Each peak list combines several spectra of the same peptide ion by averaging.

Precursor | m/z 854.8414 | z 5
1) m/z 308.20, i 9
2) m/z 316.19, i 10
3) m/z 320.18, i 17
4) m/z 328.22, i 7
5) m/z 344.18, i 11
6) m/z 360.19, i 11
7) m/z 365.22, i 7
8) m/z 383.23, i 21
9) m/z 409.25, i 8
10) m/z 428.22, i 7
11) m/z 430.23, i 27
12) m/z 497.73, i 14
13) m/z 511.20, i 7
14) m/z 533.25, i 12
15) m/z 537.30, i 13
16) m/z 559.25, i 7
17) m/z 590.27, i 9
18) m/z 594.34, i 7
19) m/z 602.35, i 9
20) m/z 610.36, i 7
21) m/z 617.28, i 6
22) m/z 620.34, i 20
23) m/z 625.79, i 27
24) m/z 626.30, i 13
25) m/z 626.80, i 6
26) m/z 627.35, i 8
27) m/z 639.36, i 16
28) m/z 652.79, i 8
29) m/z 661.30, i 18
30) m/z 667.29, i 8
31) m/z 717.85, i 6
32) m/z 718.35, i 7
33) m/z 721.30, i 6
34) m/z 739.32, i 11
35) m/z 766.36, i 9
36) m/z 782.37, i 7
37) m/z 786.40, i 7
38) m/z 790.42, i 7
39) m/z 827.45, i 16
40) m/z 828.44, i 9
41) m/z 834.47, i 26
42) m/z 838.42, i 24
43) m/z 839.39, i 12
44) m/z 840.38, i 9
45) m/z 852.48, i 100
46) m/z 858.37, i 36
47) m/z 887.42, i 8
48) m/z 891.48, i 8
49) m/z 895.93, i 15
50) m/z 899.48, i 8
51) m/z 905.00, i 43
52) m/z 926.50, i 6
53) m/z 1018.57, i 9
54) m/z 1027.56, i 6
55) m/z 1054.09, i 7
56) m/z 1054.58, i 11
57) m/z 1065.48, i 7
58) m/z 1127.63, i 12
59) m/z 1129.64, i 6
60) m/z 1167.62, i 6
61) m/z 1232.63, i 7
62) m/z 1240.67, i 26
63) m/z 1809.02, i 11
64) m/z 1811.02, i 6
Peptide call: HHQTYVNNANAALENLPEFANLPVEELITKLDQLPADK
Assignment confidence: near certain
Molecular formula: C190H297N51O61
Matched intensity: 45%
Backbone bonds with an ion: 19 of 37
Peak assignments:
  905.00 y16 2+
  625.79 b11 2+
  430.23 y4
  1240.67 y22 2+
  661.30 b12 2+
  827.45 y22 3+
  895.93 b16 2+
  497.73 b8 2+
  1127.63 y20 2+
  533.25 b9 2+
  839.39 b15 2+
  1054.58 y19 2+ iso1
  1809.02 y16
  590.27 b10 2+
  766.36 b6
  1018.57 y18 2+
  652.79 b12-NH3 2+
  899.48 y8
  887.42 b16-NH3 2+
  667.29 b5
  782.37 b14 2+
  559.25 int. PEFAN
  428.22 int. ALEN
  328.22 int. LIT
  1054.09 y19 2+
  1065.48 b9
  718.35 b13 2+ iso1
  786.40 y7
  1027.56 y9
  717.85 b13 2+
  617.28 b11-NH3 2+

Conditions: The sample comes from Escherichia coli. How were the ions fragmented? By HCD.